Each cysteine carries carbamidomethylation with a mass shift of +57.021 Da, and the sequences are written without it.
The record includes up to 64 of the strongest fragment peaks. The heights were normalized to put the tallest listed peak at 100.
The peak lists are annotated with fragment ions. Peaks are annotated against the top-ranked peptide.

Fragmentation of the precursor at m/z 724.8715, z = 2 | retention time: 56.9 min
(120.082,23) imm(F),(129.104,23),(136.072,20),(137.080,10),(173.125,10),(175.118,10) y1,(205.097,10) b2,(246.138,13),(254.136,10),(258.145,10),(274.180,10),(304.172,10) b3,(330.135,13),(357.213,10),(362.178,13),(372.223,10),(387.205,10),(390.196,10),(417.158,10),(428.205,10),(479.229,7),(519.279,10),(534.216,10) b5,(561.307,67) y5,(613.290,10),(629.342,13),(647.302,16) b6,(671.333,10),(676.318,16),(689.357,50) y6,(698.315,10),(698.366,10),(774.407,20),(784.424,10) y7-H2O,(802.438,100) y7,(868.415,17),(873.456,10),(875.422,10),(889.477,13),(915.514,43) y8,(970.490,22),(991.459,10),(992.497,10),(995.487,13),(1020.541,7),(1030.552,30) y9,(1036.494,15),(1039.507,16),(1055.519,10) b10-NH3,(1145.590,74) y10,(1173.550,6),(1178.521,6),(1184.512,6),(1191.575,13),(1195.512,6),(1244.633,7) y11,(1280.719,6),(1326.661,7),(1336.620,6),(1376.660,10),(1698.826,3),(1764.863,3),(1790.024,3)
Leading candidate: GFVDDIIQPSTTR
Conf.: 0.99
Calculated monoisotopic mass: 1447.7307 Da | Cleavages seen: 8 of 12

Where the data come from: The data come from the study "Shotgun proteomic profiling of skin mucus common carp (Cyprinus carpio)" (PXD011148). Taxonomy: Cyprinus carpio. Mucus solubilized in urea/thiourea/CHAPS lysis buffer, sonicated; 1D SDS-PAGE, silver staining, in-gel trypsin digestion; nano-LC on a 25 cm PepMap C18 column, TripleTOF 5600+ with IDA library runs and SWATH quantification. The sample: material: skin mucus; treatment: Ichthyophthirius multifiliis exposure by cohabitation; time: 1 day post-exposure; group: exposed 1 day. The protease used was trypsin. Mass spectrometer used: TripleTOF 5600.